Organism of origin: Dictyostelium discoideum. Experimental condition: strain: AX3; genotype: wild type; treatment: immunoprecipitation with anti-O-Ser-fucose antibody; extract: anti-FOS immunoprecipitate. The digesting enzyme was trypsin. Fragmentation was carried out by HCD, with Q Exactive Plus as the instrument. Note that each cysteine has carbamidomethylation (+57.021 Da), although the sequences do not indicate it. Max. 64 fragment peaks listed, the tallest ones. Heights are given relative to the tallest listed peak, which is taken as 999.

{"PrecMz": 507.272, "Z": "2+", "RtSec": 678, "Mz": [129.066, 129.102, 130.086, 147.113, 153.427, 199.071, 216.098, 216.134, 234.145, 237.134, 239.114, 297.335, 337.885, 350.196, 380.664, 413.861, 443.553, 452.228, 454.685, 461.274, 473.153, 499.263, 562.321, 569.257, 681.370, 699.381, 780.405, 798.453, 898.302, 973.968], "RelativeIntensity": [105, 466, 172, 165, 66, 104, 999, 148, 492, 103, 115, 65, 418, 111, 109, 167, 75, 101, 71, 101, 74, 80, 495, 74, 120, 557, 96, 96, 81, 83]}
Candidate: TNVHTGGISK (confidence 0.99)
Modified residues: none
Monoisotopic mass: 1012.5302 Da
Matched intensity: 75%
Source protein: Uncharacterized protein (DDB_G0267828, Q55G46)
Location: 665-674
Species: Dictyostelium discoideum
Order not fixed by the main ion series: T1-N2, G6-I8
Matched peaks: y1-H2O = 129.10 | y1-NH3 = 130.09 | y1 = 147.11 | b2-NH3 = 199.07 | b2 = 216.10 | y2-H2O = 216.13 | y2 = 234.15 | int VH = 237.13 | int HT = 239.11 | y7²⁺ = 350.20 | b4 = 452.23 | y5 = 461.27 | y6 = 562.32 | y7-H2O = 681.37 | y7 = 699.38 | b8 = 780.41 | y8 = 798.45